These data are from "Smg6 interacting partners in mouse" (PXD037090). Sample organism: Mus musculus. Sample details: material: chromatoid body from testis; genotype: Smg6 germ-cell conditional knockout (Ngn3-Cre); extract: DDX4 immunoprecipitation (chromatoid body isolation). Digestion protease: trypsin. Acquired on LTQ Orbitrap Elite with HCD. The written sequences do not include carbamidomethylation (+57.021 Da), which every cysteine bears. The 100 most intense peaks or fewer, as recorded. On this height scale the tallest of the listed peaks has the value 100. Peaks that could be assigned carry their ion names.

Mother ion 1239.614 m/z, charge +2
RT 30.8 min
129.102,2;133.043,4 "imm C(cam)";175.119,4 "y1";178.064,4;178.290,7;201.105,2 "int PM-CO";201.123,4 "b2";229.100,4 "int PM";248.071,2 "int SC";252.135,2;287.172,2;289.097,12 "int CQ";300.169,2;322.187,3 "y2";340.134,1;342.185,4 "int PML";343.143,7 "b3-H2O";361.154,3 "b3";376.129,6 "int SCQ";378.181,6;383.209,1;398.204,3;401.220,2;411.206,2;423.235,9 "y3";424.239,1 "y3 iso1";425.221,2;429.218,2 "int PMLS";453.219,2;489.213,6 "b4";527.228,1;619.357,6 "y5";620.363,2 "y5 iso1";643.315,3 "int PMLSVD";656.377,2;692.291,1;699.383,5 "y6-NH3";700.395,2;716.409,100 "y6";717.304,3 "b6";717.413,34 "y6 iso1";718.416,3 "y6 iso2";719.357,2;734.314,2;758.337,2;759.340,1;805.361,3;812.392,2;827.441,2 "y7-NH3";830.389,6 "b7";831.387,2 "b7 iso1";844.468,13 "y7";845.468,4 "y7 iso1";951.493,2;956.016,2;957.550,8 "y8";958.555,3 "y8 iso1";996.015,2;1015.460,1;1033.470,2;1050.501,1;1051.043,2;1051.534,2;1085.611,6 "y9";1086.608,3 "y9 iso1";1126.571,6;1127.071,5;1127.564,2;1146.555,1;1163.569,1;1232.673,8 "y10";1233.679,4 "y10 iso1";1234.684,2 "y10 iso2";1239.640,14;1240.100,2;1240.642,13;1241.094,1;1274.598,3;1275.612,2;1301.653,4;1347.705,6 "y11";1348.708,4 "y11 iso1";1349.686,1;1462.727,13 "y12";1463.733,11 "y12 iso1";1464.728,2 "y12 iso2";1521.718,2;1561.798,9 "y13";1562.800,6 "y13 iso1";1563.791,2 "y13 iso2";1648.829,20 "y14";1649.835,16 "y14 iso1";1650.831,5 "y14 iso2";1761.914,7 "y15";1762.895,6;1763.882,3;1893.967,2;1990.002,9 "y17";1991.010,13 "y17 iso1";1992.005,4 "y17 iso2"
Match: LSCQPMLSVDDFQLQPPVTFR
P(correct): 0.99
Chemical formula: C110H172N28O33S2; Matched intensity: 75%; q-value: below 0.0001; Protein match: Nucleoplasmin-3 (Npm3, Q9CPP0); Protein positions: 103-123; Taxon: Mus musculus; Residues the ladder does not order: L1-S2, P5-M6, P17-V18